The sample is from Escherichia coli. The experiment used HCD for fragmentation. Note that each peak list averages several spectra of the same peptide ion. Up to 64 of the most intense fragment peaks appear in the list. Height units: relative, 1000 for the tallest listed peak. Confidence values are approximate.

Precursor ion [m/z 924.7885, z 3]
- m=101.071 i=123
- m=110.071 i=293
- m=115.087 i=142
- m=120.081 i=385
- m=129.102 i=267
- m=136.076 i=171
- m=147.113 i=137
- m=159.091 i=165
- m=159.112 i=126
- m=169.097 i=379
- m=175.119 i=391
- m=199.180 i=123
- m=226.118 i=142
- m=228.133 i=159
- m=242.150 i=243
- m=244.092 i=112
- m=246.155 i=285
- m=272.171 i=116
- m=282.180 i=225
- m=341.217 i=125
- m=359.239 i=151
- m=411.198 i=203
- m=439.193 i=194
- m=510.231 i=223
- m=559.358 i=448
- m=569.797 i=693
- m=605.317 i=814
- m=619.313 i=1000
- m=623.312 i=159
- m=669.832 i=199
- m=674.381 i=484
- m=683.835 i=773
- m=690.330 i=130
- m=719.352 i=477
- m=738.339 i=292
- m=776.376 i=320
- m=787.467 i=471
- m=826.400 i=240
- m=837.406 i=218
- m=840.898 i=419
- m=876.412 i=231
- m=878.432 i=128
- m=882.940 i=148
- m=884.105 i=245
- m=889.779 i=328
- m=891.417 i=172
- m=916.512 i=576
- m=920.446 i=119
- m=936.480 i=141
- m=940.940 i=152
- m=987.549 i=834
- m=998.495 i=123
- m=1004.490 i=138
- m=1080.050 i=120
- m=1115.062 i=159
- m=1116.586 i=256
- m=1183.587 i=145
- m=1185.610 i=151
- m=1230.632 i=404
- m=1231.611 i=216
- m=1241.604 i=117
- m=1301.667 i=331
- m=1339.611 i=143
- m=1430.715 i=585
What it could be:
1. VSDHALDVVM[+57.0215]FAEANEAELDSILAR | 98%
Elemental formula: C119H190N32O42S
Theoretical neutral mass: 2771.3436 Da
Intensity explained: 44%
Stretches of unproven order: V1-H4, M10-A12, S21-I22
Marked peaks: imm(H) at 110.071, imm(F) at 120.081, a2+ at 159.112, b2-H2O+ at 169.097, y1+ at 175.119, internal NE at 244.092, y2+ at 246.155, y3+ at 359.239, a4+ at 411.198, b4+ at 439.193, b5+ at 510.231, y5+ at 559.358, b6+ at 623.312, y6+ at 674.381, b7+ at 738.339, y7+ at 787.467, b8+ at 837.406, y8+ at 916.512, b9+ at 936.480, y9+ at 987.549, y10+ at 1116.586, y11+ at 1230.632, y12+ at 1301.667, y13+ at 1430.715